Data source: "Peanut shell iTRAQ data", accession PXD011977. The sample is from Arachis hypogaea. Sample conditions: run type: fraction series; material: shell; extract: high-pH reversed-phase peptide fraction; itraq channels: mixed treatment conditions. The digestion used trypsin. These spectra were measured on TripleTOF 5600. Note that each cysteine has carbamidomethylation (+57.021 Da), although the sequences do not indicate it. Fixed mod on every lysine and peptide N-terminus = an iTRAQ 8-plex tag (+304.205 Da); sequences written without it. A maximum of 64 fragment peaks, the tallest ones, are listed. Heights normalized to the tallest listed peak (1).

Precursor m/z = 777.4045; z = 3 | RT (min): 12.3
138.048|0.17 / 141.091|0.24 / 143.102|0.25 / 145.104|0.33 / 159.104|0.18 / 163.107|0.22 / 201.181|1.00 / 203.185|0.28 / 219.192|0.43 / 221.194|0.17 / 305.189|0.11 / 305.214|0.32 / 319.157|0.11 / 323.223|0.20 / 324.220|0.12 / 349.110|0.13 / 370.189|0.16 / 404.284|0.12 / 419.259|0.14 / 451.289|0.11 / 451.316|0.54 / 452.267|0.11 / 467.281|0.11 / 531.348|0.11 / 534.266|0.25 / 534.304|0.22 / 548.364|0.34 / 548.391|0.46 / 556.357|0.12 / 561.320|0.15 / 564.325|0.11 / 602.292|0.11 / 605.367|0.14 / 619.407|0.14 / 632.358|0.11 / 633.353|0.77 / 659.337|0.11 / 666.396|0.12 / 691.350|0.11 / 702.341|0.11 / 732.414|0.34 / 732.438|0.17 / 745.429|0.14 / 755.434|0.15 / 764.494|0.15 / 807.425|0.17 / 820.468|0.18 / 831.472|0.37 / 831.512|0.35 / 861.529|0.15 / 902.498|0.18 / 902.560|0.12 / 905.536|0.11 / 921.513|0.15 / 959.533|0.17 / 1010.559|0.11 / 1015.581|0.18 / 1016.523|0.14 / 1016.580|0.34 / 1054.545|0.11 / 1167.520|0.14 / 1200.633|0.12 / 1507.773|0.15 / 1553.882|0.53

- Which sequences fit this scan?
  - NDVVVAGGMESM[Oxidation]SNAPK: fairly confident

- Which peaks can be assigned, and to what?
    633.35 b3
  451.32 y1
  831.47 b5
  548.36 y2
  1016.58 b8
  732.41 b4
  820.47 y5
  959.53 b7
  605.37 a3
  619.41 y3
  419.26 b1
  1054.55 y7
  531.35 y2-NH3

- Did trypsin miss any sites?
  No.